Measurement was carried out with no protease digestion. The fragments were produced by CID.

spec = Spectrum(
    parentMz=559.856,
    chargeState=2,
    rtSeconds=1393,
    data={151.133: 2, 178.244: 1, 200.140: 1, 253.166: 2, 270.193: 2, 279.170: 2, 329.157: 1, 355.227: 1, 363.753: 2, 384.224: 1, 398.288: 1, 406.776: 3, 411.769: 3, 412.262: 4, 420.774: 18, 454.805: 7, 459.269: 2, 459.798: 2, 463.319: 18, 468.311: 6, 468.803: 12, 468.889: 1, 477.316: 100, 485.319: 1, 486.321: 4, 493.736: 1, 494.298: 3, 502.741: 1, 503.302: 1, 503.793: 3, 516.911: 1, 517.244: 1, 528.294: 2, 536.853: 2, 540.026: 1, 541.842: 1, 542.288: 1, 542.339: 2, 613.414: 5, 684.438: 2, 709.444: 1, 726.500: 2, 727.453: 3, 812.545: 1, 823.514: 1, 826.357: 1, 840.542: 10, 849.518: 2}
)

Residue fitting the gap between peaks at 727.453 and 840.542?
The match is leucine or isoleucine (L/I): gap 113.089, residue mass 113.084.

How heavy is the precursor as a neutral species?
That works out to 1117.697 Da: (m/z − 1.00728) × 2.

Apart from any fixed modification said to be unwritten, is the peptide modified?
None.

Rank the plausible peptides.
IRKSKNILF (very high, 99%)

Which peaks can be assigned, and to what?
477.32 b8²⁺, 420.77 b7²⁺, 468.80 b8-NH3²⁺, 840.54 b7, 468.31 b8-H2O²⁺, 613.41 b5, 412.26 b7-NH3²⁺, 727.45 b6, 411.77 b7-H2O²⁺, 279.17 y2, 849.52 y7, 253.17 b2-NH3, 270.19 b2, 823.51 b7-NH3, 812.55 a7, 398.29 b3, 709.44 b6-H2O, 355.23 b6-H2O²⁺, 485.32 b4

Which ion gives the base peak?
m/z 477.316 is assigned as b8²⁺, that is, the first 8 residues (IRKSKNIL), charge 2+.

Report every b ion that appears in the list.
b2, b3, b4, b5, b6, b7 and b8.

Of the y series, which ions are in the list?
y2 and y7.